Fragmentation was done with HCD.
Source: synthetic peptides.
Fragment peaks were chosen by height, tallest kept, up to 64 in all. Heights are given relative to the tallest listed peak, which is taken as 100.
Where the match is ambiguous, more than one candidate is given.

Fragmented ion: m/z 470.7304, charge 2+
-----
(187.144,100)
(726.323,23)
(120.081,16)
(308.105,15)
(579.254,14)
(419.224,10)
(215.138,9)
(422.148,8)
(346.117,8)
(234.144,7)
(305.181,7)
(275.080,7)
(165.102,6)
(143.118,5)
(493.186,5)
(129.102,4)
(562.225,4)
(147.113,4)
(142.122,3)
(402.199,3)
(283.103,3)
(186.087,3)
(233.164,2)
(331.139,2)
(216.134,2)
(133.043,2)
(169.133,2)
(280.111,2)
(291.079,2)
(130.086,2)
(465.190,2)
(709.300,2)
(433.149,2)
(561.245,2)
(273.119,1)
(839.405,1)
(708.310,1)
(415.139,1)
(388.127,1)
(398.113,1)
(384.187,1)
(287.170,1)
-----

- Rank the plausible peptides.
  TLFC(cam)NASK (99%)

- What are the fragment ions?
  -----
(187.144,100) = a2
(726.323,23) = y6
(120.081,16) = immonium F
(308.105,15) = FC(cam) internal
(579.254,14) = y5
(419.224,10) = y4
(215.138,9) = b2
(422.148,8) = FC(cam)N internal
(346.117,8) = C(cam)NA internal
(234.144,7) = y2
(305.181,7) = y3
(275.080,7) = C(cam)N internal
(165.102,6) = ?
(143.118,5) = ?
(493.186,5) = FC(cam)NA internal
(129.102,4) = y1-H2O
(562.225,4) = y5-NH3
(147.113,4) = y1
(142.122,3) = ?
(402.199,3) = y4-NH3
(283.103,3) = ?
(186.087,3) = NA internal
(233.164,2) = ?
(331.139,2) = ?
(216.134,2) = y2-H2O
(133.043,2) = immonium C(cam)
(169.133,2) = ?
(280.111,2) = FC(cam)-CO internal
(291.079,2) = ?
(130.086,2) = y1-NH3
(465.190,2) = ?
(709.300,2) = y6-NH3
(433.149,2) = C(cam)NAS internal
(561.245,2) = y5-H2O
(273.119,1) = NAS internal
(839.405,1) = y7
(708.310,1) = y6-H2O
(415.139,1) = ?
(388.127,1) = ?
(398.113,1) = ?
(384.187,1) = ?
(287.170,1) = y3-H2O
-----